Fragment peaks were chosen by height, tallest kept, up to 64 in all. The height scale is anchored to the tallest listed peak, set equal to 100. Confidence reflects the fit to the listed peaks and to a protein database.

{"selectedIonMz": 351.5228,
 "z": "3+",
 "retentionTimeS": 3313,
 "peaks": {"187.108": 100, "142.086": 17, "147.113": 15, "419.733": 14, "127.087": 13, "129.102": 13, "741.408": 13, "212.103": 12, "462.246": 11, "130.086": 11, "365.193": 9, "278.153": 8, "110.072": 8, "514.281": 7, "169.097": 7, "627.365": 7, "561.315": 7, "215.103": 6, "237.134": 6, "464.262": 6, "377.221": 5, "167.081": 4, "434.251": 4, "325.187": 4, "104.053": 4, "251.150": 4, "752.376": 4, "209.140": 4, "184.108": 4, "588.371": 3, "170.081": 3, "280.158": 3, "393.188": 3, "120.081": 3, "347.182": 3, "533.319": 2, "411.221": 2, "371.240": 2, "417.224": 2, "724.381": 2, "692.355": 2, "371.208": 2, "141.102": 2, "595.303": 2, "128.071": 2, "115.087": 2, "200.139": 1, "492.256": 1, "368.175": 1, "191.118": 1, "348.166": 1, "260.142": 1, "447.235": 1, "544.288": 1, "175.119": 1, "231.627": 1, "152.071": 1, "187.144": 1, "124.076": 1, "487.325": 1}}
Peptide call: N[+0.9840]VPNLHVMK
Match confidence: confident
Runners-up: none in contention
Mods: deamidation on N1 | Elemental formula: C46H77N13O13S | Monoisotopic mass: 1051.5485 Da | Observed mass: 1051.547 Da
Marked peaks: 147.113 y1+, 278.153 y2+, 377.221 y3+, 514.281 y4+, 627.365 y5+, 741.408 y6+, 371.208 y6++, 419.733 y7++, 280.158 y7+++, 215.103 b2+, 129.102 y1-H2O+, 130.086 y1-NH3+, 260.142 y2-H2O+, 724.381 y6-NH3+, 411.221 y7-NH3++, 187.108 a2+, 184.108 int. PN-CO, 209.140 int. HV-CO, 212.103 int. PN, 237.134 int. HV, 251.150 int. LH, 325.187 int. PNL, 365.193 int. NLH, 368.175 int. HVM, 462.246 int. PNLH, 464.262 int. NLHV, 561.315 int. PNLHV, 692.355 int. PNLHVM, 104.053 imm(M), 110.072 imm(H)

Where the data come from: Sample species: Homo sapiens. The sample: material: saliva; clinical group: healthy; fraction: 2. Proteins were proteolysed with trypsin. Fragmentation = HCD.